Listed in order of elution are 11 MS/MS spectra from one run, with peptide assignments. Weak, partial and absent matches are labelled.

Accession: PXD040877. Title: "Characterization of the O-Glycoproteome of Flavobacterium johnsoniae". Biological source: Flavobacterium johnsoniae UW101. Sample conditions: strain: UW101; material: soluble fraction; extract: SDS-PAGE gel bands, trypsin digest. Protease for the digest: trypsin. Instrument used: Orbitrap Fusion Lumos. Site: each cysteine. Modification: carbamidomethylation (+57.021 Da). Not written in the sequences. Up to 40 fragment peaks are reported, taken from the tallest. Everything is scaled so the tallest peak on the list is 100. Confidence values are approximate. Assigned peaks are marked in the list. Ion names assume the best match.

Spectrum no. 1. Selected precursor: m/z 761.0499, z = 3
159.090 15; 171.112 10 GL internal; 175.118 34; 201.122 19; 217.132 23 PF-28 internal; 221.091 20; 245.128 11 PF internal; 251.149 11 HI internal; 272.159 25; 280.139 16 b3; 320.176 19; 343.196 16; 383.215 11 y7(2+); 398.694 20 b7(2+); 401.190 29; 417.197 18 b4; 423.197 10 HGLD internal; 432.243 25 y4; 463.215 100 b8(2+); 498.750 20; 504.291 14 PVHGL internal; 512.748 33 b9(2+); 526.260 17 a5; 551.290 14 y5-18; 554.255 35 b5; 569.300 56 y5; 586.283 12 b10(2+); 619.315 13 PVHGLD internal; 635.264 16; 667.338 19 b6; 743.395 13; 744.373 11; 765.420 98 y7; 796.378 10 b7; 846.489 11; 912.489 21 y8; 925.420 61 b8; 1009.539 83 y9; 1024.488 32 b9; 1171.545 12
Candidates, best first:
  AAHHHIEEVFTPFPVHGLDK (almost certain)

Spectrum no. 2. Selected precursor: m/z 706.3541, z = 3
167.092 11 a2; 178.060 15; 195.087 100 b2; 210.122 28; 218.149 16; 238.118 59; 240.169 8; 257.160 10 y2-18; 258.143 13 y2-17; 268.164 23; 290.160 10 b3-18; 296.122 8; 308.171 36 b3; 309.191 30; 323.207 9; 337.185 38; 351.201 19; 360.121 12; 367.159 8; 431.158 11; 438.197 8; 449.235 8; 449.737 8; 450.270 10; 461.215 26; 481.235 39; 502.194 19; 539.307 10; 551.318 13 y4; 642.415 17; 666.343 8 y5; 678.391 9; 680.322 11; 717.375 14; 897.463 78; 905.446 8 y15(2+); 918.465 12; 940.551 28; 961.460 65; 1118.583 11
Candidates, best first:
  GHIPTM[Oxidation]EEAVEKLDYLQK (about even)

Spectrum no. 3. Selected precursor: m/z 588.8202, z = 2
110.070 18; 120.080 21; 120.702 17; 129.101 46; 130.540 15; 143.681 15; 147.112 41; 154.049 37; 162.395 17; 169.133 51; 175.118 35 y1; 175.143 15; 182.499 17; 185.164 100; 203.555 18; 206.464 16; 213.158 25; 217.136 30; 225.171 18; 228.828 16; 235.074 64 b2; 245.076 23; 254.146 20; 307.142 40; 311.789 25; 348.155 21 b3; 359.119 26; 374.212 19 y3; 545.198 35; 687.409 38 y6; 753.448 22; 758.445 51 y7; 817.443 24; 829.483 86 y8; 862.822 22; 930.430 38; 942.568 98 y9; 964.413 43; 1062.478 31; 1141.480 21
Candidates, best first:
  SM[Oxidation]IAASILQAR (almost certain)

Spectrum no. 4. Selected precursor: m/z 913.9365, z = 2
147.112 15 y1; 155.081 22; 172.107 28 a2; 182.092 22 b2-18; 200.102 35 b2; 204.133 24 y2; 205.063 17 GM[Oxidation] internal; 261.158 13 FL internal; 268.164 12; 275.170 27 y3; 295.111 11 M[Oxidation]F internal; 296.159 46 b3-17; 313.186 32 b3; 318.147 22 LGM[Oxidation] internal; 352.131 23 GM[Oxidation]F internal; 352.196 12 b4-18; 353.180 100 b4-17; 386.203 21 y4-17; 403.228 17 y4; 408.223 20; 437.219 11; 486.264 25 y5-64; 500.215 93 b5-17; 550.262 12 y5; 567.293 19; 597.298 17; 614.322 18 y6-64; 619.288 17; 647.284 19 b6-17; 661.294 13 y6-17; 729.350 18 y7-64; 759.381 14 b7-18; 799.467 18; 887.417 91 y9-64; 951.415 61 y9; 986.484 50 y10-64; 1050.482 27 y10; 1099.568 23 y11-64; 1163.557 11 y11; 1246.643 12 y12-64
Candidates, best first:
  QALGM[Oxidation]FLVGTDQM[Oxidation]QAGK (almost certain)

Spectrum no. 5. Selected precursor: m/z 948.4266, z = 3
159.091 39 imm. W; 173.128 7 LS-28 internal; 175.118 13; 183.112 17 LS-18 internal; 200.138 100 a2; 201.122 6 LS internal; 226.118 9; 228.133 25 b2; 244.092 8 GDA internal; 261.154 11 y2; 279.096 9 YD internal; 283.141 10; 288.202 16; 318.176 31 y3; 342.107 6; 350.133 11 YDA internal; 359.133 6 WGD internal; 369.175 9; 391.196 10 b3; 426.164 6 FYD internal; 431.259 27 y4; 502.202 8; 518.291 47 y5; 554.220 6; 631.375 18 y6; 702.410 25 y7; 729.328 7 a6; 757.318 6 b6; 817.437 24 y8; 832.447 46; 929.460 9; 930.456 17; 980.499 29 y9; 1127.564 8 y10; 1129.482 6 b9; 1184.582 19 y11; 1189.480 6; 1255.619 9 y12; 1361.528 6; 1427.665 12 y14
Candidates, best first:
  NLYDNHKDETWGDAGFYDALSLGNK (almost certain)

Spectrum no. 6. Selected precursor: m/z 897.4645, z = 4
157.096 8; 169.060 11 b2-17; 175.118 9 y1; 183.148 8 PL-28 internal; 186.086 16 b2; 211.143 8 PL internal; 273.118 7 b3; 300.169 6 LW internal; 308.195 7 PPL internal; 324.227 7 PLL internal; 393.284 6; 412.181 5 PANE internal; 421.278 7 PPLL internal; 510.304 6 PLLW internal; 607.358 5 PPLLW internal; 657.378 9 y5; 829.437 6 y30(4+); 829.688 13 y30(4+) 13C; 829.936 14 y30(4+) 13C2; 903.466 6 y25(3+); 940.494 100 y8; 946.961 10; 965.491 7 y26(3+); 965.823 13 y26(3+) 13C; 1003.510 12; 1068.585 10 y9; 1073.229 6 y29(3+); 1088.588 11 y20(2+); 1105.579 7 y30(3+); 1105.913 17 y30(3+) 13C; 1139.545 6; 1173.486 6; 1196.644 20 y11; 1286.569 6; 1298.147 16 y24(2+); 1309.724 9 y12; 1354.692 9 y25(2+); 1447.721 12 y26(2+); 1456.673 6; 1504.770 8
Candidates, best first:
  GQSPPLLWIGCSDSRVPANEIIGAKPGEVFVHR (highly likely)

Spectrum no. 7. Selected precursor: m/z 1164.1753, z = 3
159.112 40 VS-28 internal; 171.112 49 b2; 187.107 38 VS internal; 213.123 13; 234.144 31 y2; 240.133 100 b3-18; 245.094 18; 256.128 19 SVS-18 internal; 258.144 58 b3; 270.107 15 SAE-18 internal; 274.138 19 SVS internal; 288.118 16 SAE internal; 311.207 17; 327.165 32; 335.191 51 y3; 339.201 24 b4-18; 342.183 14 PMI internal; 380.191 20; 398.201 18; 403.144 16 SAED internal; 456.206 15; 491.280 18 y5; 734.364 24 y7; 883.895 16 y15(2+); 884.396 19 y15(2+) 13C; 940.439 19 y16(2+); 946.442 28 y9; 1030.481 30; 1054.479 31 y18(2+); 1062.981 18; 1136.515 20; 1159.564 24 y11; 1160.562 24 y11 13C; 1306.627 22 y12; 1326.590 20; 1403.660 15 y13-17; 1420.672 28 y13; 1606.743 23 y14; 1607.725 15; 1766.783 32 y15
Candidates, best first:
  AVSVSAEDQGM[Oxidation]EYPMICWNFGRPDENGVTSK (highly likely)

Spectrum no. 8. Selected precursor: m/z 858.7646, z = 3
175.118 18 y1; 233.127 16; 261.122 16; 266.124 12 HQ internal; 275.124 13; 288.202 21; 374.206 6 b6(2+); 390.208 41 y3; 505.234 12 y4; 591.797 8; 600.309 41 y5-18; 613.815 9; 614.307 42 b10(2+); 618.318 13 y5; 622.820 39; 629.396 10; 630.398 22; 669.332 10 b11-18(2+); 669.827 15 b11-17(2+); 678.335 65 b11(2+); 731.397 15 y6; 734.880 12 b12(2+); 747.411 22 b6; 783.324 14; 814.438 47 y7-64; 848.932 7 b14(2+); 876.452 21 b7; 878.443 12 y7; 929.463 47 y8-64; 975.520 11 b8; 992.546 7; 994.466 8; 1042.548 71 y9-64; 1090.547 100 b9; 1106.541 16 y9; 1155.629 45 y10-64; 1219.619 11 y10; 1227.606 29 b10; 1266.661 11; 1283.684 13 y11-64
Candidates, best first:
  SKFRLDEVDHQILDM[Oxidation]LIDNTR (almost certain)

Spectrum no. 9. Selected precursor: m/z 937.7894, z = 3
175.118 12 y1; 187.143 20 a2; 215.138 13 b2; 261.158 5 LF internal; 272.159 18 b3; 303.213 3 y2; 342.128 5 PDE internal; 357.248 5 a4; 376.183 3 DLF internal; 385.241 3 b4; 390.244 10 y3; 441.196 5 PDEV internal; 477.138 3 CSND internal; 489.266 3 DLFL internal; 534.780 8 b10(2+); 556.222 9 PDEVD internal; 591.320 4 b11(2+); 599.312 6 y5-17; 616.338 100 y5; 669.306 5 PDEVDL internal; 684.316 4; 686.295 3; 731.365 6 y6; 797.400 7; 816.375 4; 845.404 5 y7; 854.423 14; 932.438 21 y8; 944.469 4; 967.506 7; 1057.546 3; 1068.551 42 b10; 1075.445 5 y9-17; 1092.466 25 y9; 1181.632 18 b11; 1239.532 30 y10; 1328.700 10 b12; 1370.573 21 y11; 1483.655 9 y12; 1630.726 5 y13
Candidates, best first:
  TLGLKPDEVDLFLMFCSNDPESKR (almost certain)

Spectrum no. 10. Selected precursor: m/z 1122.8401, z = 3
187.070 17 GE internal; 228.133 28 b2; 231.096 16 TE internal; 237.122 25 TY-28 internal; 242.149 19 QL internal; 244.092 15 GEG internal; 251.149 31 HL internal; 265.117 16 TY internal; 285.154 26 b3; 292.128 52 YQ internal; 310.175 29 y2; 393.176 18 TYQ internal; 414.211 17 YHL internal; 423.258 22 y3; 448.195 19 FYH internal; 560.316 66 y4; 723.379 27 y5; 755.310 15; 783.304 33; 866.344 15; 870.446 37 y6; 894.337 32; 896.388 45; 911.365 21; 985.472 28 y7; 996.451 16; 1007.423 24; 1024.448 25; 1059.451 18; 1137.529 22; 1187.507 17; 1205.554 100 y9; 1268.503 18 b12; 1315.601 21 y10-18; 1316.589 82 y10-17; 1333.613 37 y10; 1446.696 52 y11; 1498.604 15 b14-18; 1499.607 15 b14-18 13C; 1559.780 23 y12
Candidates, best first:
  INGEGEGM[Oxidation]SFTEFTYQLIQGYDFYHLYK (highly likely)

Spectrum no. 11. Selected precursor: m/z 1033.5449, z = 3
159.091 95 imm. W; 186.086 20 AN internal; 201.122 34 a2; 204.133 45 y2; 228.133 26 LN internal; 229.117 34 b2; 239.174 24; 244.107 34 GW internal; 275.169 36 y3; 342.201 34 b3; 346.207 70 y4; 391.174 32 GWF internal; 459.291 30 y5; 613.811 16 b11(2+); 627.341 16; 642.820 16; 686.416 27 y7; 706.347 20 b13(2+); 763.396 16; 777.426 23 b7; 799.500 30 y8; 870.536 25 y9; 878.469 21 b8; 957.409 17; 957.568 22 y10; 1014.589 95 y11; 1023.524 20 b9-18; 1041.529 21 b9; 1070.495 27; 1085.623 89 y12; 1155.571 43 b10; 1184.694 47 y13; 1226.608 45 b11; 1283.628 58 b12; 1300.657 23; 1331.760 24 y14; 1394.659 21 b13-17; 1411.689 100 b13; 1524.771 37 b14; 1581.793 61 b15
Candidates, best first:
  DIILANHTYNAGQIGWFVAGSALNLIAAGK (almost certain)